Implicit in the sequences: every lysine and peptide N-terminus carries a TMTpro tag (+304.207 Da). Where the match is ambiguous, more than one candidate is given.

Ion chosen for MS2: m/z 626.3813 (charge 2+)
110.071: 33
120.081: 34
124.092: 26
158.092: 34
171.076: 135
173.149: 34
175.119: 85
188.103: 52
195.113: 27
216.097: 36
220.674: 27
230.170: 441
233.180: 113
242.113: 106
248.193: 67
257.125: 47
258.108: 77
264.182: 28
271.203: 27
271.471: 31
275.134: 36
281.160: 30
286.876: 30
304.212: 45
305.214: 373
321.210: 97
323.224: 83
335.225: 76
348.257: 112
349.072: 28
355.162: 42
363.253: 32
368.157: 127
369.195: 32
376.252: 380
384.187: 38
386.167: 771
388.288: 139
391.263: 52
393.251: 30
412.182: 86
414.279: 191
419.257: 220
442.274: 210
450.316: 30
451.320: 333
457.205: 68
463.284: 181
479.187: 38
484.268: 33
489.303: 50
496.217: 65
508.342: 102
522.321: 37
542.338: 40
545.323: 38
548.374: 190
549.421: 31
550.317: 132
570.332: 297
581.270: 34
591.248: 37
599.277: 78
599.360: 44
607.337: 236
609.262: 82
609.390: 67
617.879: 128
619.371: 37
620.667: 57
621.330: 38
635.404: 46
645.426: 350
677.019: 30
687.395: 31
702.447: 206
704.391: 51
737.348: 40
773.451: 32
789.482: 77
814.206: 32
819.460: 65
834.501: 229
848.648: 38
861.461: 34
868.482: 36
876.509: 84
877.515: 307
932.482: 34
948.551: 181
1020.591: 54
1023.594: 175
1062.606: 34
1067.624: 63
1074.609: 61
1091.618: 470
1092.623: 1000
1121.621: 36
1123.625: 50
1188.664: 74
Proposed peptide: ASSGPPK
Posterior probability: 0.99
Error: +0.1 ppm | Explained intensity: 26%
Ion assignments:
242.113,SGP internal
305.214,intact tag
348.257,a1
376.252,b1
451.320,y1
463.284,b2
522.321,a3
548.374,y2
550.317,b3
607.337,b4
645.426,y3
702.447,y4
704.391,b5
789.482,y5
876.509,y6

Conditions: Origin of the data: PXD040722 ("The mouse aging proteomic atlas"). The sample analysed here came from Mus musculus. The sample: strain: C57BL/6J; genotype: wild type; mixed in run: ages 6, 15, 24 and 30 months. The peptides result from digestion with trypsin. What were the spectra measured on? Orbitrap Fusion Lumos.